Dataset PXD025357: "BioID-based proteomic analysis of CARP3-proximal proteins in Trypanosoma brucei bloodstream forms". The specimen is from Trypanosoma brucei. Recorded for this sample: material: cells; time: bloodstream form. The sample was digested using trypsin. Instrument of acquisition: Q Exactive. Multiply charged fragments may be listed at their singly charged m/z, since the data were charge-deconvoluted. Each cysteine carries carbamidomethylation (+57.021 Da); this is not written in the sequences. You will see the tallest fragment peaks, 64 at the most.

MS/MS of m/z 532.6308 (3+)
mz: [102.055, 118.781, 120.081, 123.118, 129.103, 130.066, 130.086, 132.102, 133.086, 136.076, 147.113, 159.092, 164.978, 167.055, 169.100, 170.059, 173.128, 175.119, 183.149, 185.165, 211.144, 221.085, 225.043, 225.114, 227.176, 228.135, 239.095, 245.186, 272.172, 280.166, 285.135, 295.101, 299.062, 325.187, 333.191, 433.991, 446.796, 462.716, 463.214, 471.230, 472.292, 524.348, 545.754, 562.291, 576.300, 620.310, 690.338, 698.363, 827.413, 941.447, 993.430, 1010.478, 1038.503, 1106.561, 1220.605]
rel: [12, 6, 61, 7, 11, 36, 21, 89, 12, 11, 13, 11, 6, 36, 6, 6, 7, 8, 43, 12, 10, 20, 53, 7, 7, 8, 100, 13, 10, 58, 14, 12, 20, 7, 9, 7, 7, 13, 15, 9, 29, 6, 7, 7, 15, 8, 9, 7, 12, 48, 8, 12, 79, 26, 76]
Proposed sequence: HFKDAVENPLSLLL
Conf.: very high, 99%
Also possible: nothing close
Formula: C74H118N18O21; Precursor mass error: -0.8 ppm; Protein's organism: Trypanosoma brucei; Order not shown by the fragments: H1-F2, K3-V6, S11-L12
Peak annotations: 102.055 -> imm(E) | 120.081 -> imm(F) | 132.102 -> y1 | 227.176 -> y2-H2O | 245.186 -> y2 | 285.135 -> b2 | 325.187 -> internal-NPL | 462.716 -> b8-NH3(2+) | 463.214 -> b8-NH3(2+) M+1 | 471.230 -> b8(2+) | 524.348 -> internal-PLSLL | 576.300 -> b10(2+) | 698.363 -> b6 | 827.413 -> b7 | 941.447 -> b8 | 1038.503 -> b9 | 1220.605 -> b11-H2O